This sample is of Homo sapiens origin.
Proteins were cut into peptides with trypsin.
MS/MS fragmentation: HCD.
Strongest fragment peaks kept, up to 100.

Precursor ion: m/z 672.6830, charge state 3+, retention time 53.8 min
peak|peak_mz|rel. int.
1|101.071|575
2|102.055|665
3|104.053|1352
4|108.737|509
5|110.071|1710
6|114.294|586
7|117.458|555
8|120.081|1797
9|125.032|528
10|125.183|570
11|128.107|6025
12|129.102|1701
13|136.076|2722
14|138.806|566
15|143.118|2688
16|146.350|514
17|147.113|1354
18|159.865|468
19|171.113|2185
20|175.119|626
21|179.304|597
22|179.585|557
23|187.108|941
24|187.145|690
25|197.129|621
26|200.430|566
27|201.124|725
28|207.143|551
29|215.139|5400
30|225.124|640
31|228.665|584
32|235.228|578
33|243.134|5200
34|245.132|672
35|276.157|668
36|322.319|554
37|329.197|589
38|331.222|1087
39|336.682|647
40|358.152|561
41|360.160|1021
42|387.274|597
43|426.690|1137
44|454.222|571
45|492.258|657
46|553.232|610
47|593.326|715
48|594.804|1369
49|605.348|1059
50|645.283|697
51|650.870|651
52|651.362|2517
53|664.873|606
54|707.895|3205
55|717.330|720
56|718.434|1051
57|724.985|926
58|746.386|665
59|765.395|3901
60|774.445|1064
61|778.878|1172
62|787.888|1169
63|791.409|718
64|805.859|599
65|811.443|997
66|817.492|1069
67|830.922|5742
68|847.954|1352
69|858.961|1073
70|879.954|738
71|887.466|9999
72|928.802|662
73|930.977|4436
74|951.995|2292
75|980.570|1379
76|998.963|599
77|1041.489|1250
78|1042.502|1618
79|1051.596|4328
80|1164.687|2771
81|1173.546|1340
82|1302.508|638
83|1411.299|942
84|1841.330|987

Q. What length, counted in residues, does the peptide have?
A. Length: 18 residues.

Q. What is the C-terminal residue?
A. R (arginine).

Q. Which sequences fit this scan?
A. (+42.01)-LSGGGDWHIAYVLLYGPR
Certainty: confident, 99%
Runners-up: -

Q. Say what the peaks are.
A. 175.119 (y1); 329.197 (y3); 492.258 (y4); 605.348 (y5); 718.434 (y6); 817.492 (y7); 980.570 (y8); 1051.596 (y9); 1164.687 (y10); 651.362 (y11²⁺); 858.961 (y15²⁺); 887.466 (y16²⁺); 930.977 (y17²⁺); 243.134 (b2); 426.690 (b8²⁺); 225.124 (b2-H2O); 128.107 (a1); 215.139 (a2); 110.071 (imm H); 136.076 (imm Y)